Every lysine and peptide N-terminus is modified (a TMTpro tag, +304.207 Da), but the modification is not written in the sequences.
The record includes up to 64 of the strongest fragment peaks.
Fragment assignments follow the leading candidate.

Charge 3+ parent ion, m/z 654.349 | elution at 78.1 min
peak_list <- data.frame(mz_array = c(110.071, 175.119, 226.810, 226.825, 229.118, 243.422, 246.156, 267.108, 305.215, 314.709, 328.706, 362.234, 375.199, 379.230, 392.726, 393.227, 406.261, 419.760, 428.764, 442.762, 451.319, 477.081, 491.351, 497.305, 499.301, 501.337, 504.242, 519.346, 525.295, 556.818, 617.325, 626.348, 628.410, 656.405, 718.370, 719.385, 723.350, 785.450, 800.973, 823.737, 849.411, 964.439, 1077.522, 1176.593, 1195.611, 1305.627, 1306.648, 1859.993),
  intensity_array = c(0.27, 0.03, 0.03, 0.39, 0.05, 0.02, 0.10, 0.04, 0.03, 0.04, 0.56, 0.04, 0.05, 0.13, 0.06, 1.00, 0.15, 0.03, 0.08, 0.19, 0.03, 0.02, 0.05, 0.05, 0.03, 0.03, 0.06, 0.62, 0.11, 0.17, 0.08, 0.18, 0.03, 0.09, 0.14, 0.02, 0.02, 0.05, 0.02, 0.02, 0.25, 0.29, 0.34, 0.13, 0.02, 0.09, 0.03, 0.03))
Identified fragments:
b4^2 393.227
b2 519.346
b3^2 328.706
y9 1077.522
y8 964.439
immonium H 110.071
y7 849.411
b5^2 442.762
b7^2 556.818
b1 406.261
y6 718.370
y10 1176.593
y2 246.156
y11 1305.627
b3 656.405
y5 617.325
y4 504.242
a2 491.351
y3 375.199
b4 785.450
int EV 229.118
int HE 267.108
b2-18 501.337
y1 175.119
a3 628.410
tag ion 305.215
b6^2 499.301
Plausible peptides: {"TIHEVLDMTIEEAR": "99%"}
Mods: only the fixed ones; Formula: C78[13C]7H142N20[15N]2O28S; Theoretical neutral mass: 1960.0260 Da; Measured neutral mass: 1960.025 Da

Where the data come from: Peptides were generated by digestion with trypsin. Note that the instrument was Orbitrap Fusion Lumos.